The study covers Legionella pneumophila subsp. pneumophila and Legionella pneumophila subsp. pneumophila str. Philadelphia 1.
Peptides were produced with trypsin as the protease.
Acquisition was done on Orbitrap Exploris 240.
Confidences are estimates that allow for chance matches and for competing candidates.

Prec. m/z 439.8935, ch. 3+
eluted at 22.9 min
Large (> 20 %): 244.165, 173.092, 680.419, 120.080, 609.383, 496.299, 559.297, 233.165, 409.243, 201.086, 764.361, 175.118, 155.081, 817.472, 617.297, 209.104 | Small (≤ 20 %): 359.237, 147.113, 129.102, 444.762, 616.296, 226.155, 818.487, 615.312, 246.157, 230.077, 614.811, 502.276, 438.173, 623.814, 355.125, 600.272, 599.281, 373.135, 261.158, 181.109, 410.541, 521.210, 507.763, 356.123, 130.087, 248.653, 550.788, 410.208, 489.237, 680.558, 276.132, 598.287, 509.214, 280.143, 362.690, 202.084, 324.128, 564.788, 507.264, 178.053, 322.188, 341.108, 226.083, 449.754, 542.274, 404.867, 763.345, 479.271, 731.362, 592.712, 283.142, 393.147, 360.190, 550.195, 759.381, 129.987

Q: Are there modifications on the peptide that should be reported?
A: Modifications to report: none.

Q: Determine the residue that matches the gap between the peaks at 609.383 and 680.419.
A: The distance between the peaks is 71.036, which fits the residue mass of alanine (A), 71.037.

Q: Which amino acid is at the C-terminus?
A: That is arginine (R).

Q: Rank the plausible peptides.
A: AENDAHALHLAR (confidence 0.99)

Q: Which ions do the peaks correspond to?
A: 173.092 -> a2; 680.419 -> y6; 609.383 -> y5; 496.299 -> y4; 559.297 -> y10 2+; 409.243 -> y7 2+; 201.086 -> b2; 175.118 -> y1; 817.472 -> y7; 209.104 -> int. AH; 359.237 -> y3; 444.762 -> y8 2+; 615.312 -> y11-NH3 2+; 246.157 -> y2; 230.077 -> int. ND; 614.811 -> y11-H2O 2+; 502.276 -> y9 2+; 438.173 -> int. NDAH; 623.814 -> y11 2+; 181.109 -> int. AH-CO; 248.653 -> y4 2+; 550.788 -> y10-NH3 2+; 202.084 -> int. ND-CO; 324.128 -> int. DAH; 322.188 -> int. HAL; 479.271 -> y4-NH3

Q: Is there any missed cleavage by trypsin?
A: None present.

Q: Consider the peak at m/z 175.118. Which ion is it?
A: The ion y1 accounts for m/z 175.118: the last residue (R), charge 1+.